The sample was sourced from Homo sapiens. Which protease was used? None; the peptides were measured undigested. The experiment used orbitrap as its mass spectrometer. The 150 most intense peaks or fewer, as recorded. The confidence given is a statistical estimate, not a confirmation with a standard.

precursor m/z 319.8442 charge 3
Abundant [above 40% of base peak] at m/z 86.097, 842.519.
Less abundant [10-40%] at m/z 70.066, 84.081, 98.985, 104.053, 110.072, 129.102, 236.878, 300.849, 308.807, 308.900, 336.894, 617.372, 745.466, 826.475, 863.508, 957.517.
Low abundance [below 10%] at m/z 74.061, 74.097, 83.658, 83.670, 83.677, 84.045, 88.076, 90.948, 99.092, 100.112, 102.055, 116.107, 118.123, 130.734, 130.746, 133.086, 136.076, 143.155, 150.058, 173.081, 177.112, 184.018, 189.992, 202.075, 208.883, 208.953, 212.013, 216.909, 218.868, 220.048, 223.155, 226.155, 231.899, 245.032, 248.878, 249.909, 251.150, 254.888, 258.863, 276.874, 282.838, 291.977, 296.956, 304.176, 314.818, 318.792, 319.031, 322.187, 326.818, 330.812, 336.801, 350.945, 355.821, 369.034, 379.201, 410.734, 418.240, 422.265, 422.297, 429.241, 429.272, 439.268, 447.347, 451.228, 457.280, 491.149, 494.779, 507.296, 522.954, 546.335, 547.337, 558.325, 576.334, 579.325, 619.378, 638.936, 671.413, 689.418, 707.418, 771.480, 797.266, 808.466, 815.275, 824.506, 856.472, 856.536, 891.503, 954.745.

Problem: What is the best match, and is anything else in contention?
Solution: HLAEKKTM
Probability: 0.99

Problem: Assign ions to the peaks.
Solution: 86.097 [imm. L/I], 110.072 [imm. H], 957.517 [prec], 84.081 [imm. K-17], 104.053 [imm. M], 251.150 [b2], 707.418 [b6], 304.176 [b3-18], 223.155 [a2], 102.055 [imm. E], 808.466 [b7], 74.061 [imm. T], 322.187 [b3], 150.058 [y1], 84.045 [imm. E-18], 451.228 [b4], 410.734 [y7(2+)], 379.201 [y3], 579.325 [b5], 507.296 [y4]

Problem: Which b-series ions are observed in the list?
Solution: b2, b3, b4, b5, b6 and b7.

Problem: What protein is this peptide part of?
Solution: Interferon-induced transmembrane protein 10 (IFITM10, A6NMD0), residues 127 to 134.